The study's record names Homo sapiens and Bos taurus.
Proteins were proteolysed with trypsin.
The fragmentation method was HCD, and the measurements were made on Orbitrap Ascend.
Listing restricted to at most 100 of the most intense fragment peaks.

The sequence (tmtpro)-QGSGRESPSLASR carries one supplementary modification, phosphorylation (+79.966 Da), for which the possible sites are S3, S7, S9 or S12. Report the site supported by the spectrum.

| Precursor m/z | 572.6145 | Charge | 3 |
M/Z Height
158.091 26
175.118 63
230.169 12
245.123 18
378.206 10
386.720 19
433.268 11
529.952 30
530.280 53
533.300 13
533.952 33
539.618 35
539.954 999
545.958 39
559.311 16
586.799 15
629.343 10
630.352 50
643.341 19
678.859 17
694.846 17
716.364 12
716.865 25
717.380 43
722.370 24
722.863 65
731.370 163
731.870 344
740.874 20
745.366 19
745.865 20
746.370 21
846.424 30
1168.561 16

y_10++ at 530.280, y_7 at 717.380 and y_8 at 846.424 will fit S3 but will not fit S7. y_10++ at 530.280, y_6 at 630.352 and y_7 at 717.380 can be explained by S3 but not by S9. Checked against y_10++ at 530.280, y_6 at 630.352 and y_7 at 717.380: S3 fits, no fit for S12. Localized to S3: (tmtpro)-QGS(ph)GRESPSLASR.

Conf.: high
Identified fragments: 158.091 [y_1-NH3], 175.118 [y_1], 245.123 [y_2-NH3], 386.720 [b_5-H3PO4++], 433.268 [b_1], 530.280 [y_10++], 533.300 [y_5], 539.954 [p-H3PO4+++], 559.311 [b_3-H3PO4], 586.799 [b_9-H3PO4++], 630.352 [y_6], 643.341 [b_10-H3PO4++], 678.859 [b_11-H3PO4++], 717.380 [y_7], 722.370 [b_12-H3PO4++], 846.424 [y_8]